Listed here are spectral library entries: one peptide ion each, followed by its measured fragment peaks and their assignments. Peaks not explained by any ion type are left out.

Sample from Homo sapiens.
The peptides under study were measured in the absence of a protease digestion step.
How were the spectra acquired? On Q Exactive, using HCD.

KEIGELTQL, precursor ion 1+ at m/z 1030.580
84.081 32 immonium K-NH3
86.097 10 immonium L/I
101.072 4 immonium Q
187.071 7 int(GE)
215.140 4 int(LT)
230.114 8 int(TQ)
242.149 6 y(2)-H2O+
243.134 9 int(EI)
258.144 8 b(2)+
260.161 13 y(2)+
300.155 20 int(EIG)
343.198 4 y(3)-H2O+
344.180 5 int(ELT)
361.208 17 y(3)+
371.229 22 b(3)+
401.204 8 int(GELT)
413.240 15 int(IGEL)
428.252 8 b(4)+
429.200 10 int(EIGE)
456.283 4 y(4)-H2O+
474.296 5 y(4)+
539.283 13 b(5)-H2O+
540.268 4 b(5)-NH3+
557.293 60 b(5)+
643.326 8 y(6)-NH3+
652.366 13 b(6)-H2O+
653.357 6 b(6)-NH3+
660.353 13 y(6)+
670.376 100 b(6)+
743.428 8 a(7)+
753.413 24 b(7)-H2O+
755.435 4 y(7)-H2O+
771.423 80 b(7)+
773.440 27 y(7)+
871.494 5 a(8)+
881.472 17 b(8)-H2O+
899.484 78 b(8)+
902.487 11 y(8)+
1012.568 39 precursor-H2O+
1013.559 35 precursor-NH3+
Est. probability: 0.99